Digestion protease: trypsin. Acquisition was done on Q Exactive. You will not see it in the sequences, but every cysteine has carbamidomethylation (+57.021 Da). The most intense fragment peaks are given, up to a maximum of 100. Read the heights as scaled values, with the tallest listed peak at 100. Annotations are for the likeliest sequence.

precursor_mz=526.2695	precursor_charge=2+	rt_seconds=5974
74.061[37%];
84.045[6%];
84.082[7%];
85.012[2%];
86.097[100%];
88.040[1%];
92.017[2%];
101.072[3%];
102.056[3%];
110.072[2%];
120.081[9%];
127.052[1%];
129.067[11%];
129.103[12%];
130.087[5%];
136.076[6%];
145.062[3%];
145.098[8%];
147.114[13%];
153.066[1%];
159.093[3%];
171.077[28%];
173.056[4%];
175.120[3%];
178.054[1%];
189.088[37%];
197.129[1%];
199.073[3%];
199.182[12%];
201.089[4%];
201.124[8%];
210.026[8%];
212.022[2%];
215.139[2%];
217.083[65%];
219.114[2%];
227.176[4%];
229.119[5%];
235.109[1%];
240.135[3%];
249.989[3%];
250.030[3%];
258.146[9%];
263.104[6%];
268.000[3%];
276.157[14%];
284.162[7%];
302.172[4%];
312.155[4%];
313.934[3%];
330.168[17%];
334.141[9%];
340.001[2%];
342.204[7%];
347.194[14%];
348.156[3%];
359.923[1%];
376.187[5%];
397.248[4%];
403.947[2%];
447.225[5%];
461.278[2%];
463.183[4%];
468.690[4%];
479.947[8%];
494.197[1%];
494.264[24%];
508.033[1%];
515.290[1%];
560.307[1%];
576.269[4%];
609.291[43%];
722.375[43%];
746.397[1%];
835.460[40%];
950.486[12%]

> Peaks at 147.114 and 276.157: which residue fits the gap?
The spacing of 129.043 matches glutamate (E), whose residue mass is 129.043.

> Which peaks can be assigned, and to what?
* 147.114 = y1 +K
* 276.157 = y2 +E
* 347.194 = y3 +A
* 494.264 = y4 +F
* 609.291 = y5 +D
* 722.375 = y6 +L
* 835.460 = y7 +L
* 950.486 = y8 +D
* 217.083 = b2 +TD
* 330.168 = b3 +L
* 129.103 = y1-H2O
* 130.087 = y1-NH3
* 258.146 = y2-H2O
* 199.073 = b2-H2O
* 312.155 = b3-H2O
* 74.061 = a1
* 189.088 = a2
* 302.172 = a3
* 199.182 = int. LL-CO
* 201.089 = int. AE
* 201.124 = int. DL-CO
* 219.114 = int. FA
* 227.176 = int. LL
* 229.119 = int. DL
* 235.109 = int. DF-CO
* 263.104 = int. DF
* 334.141 = int. DFA
* 342.204 = int. DLL
* 348.156 = int. FAE
* 376.187 = int. LDF
* 447.225 = int. LDFA
* 463.183 = int. DFAE
* 84.045 = imm. E-H2O
* 84.082 = imm. K-NH3
* 86.097 = imm. L/I
* 88.040 = imm. D
* 102.056 = imm. E
* 120.081 = imm. F

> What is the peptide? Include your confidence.
TDLLDFAEK (99%)

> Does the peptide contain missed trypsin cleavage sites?
It has none.

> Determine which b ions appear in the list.
b2 and b3.

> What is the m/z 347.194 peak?
The signal at m/z 347.194 is annotated y3: the last 3 residues (AEK), charge 1+.

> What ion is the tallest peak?
At m/z 86.097: imm. L/I, corresponding to the immonium ion of leucine or isoleucine.